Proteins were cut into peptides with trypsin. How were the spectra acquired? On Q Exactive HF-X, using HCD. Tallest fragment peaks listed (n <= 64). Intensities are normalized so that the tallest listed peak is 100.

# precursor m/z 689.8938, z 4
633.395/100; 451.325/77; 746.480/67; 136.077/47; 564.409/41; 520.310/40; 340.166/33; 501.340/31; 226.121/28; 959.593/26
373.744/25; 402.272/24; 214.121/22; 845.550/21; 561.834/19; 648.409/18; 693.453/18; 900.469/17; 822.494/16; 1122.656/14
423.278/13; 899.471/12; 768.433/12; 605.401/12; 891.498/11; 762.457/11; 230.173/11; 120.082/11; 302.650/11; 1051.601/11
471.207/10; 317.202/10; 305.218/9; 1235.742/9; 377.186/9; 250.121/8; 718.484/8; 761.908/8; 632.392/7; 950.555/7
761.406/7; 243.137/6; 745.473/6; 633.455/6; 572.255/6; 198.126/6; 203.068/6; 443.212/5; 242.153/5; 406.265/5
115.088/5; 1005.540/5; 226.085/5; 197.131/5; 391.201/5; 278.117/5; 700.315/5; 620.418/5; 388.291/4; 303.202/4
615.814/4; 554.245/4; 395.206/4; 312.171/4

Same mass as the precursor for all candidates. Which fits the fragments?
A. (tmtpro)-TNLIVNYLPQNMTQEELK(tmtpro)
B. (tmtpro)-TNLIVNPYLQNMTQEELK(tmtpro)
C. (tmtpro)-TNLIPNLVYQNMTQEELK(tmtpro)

A, which is (tmtpro)-TNLIVNYLPQNMTQEELK(tmtpro). Compare the matched b and y ions: 15 for A, 13 for B and 11 for C.

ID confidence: 99%
Fragment matches: 451.325: y1, 564.409: y2, 693.453: y3, 822.494: y4, 950.555: y5, 1051.601: y6, 761.406: y10++, 406.265: b1, 520.310: b2, 633.395: b3, 746.480: b4, 845.550: b5, 959.593: b6, 1122.656: b7, 1235.742: b8, 605.401: a3, 718.484: a4, 198.126: int PQ-CO, 214.121: int VN, 226.121: int PQ, 243.137: int EL, 250.121: int NY-CO, 278.117: int NY, 340.166: int PQN, 377.186: int VNY, 391.201: int NYL, 471.207: int PQNM, 572.255: int PQNMT, 700.315: int PQNMTQ, 136.077: imm Y, 305.218: whole tag, 761.908: y10++ 13C